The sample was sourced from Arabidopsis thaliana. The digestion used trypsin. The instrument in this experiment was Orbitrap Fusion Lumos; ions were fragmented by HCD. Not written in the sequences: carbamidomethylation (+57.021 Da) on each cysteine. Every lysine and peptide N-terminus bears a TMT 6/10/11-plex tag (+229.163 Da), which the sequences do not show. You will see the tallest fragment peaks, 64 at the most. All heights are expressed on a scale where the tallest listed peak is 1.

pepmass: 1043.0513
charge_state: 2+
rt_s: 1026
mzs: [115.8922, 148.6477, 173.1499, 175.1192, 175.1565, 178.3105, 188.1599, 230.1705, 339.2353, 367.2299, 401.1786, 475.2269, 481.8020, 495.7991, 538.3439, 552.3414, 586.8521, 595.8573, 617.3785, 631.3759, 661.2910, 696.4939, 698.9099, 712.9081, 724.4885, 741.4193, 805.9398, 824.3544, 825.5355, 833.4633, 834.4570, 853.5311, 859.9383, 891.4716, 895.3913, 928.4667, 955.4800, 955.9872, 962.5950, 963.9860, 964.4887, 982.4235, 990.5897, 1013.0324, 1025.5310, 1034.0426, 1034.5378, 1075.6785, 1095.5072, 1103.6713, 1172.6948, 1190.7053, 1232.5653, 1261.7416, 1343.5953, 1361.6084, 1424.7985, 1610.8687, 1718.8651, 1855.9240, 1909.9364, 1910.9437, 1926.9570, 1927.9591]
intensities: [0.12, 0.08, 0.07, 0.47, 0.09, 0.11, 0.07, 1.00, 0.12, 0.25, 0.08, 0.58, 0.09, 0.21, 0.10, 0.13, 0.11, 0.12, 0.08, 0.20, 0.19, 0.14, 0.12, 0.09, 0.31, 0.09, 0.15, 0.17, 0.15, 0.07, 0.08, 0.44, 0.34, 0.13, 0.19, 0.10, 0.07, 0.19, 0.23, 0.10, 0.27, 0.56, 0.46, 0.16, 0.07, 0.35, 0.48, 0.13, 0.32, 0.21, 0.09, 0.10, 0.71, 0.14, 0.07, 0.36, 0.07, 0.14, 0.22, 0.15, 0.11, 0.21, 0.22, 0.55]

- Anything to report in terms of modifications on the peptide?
  None.

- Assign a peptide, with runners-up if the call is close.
  HKEHISAYGEGNER
P(correct): 0.99

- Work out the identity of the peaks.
  175.1192 = y1, 475.2269 = y4, 661.2910 = y6, 824.3544 = y7, 895.3913 = y8, 982.4235 = y9, 1095.5072 = y10, 1232.5653 = y11, 1361.6084 = y12, 1718.8651 = y13, 859.9383 = y13^2, 367.2299 = b1, 724.4885 = b2, 853.5311 = b3, 990.5897 = b4, 1103.6713 = b5, 1190.7053 = b6, 1261.7416 = b7, 631.3759 = b7^2, 1424.7985 = b8, 712.9081 = b8^2, 741.4193 = b9^2, 1610.8687 = b10, 805.9398 = b10^2, 834.4570 = b11^2, 891.4716 = b12^2, 955.9872 = b13^2, 401.1786 = y3-NH3, 1343.5953 = y12-H2O, 1172.6948 = b6-H2O, 339.2353 = a1, 696.4939 = a2, 825.5355 = a3, 962.5950 = a4, 1075.6785 = a5, 1034.0426 = p-H2O^2, 1034.5378 = p-NH3^2, 230.1705 = cleaved tag

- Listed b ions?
  b1, b2, b3, b4, b5, b6, b7, b8, b9, b10, b11, b12 and b13.

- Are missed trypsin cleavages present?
  Cleavage was missed after K2, for a total of 1.

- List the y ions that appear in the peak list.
  y1, y4, y6, y7, y8, y9, y10, y11, y12 and y13.